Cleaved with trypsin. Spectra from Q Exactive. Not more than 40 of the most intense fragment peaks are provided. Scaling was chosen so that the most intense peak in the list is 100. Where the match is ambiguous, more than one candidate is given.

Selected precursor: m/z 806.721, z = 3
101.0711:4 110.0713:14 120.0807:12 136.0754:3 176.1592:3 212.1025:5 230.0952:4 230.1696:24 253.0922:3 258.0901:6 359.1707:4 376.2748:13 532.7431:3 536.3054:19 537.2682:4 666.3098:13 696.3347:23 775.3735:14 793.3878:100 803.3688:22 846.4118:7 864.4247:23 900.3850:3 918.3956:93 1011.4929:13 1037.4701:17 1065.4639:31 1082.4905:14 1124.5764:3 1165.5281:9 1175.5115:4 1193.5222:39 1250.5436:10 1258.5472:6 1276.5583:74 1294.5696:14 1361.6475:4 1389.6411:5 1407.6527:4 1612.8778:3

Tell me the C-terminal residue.
K, that is, lysine.

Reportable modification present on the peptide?
Yes, modified as follows: a TMT 6/10/11-plex tag on the N-terminus, carbamidomethylation on C2, carbamidomethylation on C13, carbamidomethylation on C14 and a TMT 6/10/11-plex tag on K15.

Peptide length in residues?
Residues: 15.

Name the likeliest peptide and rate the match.
[+229.1629]-FC[+57.0215]EHDFQTLFAPC[+57.0215]C[+57.0215]K[+229.1629]
Confidence: 0.99

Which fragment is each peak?
101.07 [Imm-Q] | 110.07 [Imm-H] | 120.08 [Imm-F] | 230.10 [int PC[+57.0215]-CO] | 230.17 [intact tag] | 253.09 [int HD] | 258.09 [int PC[+57.0215]] | 376.27 [y1] | 536.31 [y2] | 537.27 [b2] | 666.31 [b3] | 696.33 [y3] | 775.37 [y4-H2O] | 793.39 [y4] | 803.37 [b4] | 864.42 [y5] | 900.39 [b5-H2O] | 918.40 [b5] | 1011.49 [y6] | 1037.47 [a6] | 1065.46 [b6] | 1124.58 [y7] | 1165.53 [a7] | 1175.51 [b7-H2O] | 1193.52 [b7] | 1276.56 [b8-H2O] | 1294.57 [b8] | 1389.64 [b9-H2O] | 1407.65 [b9]

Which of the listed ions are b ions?
b2, b3, b4, b5, b6, b7, b8 and b9.